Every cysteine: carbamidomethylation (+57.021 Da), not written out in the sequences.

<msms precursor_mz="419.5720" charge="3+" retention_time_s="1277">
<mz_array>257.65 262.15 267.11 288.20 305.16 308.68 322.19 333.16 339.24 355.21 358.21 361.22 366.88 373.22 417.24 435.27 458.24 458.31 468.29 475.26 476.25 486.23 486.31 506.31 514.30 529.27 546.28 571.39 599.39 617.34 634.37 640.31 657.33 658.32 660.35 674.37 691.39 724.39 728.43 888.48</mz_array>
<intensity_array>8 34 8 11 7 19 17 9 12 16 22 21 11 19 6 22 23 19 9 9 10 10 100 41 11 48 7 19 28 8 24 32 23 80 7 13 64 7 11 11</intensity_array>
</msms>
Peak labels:
262.15 → y2
355.21 → b3-H2O
358.21 → internal-PFL
361.22 → y3
373.22 → b3
458.24 → y4
458.31 → a4
468.29 → b4-H2O
486.31 → b4
529.27 → y5
599.39 → b5
640.31 → y6-H2O
658.32 → y6
728.43 → b6
Peptide matches:
#1 KPFLLEAN[Ammonia-loss]VSR (0.70)
Neutral mass: 1255.694 Da

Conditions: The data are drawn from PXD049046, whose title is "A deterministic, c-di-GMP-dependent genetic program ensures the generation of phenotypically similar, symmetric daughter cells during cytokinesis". Species: Myxococcus xanthus. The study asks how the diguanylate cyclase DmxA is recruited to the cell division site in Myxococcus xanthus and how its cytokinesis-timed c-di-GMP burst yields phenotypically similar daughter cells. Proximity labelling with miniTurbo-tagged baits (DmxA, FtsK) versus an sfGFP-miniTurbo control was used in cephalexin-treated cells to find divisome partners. The sample: material: cells; treatment: biotin 100 µM and cephalexin 35 µg/ml; time: 4 h; medium: 1% CTT liquid medium; extract: streptavidin enrichment of biotinylated proteins, on-bead tryptic digest. Proteolytic enzyme: trypsin. Data were collected with HCD fragmentation on Orbitrap Exploris 480.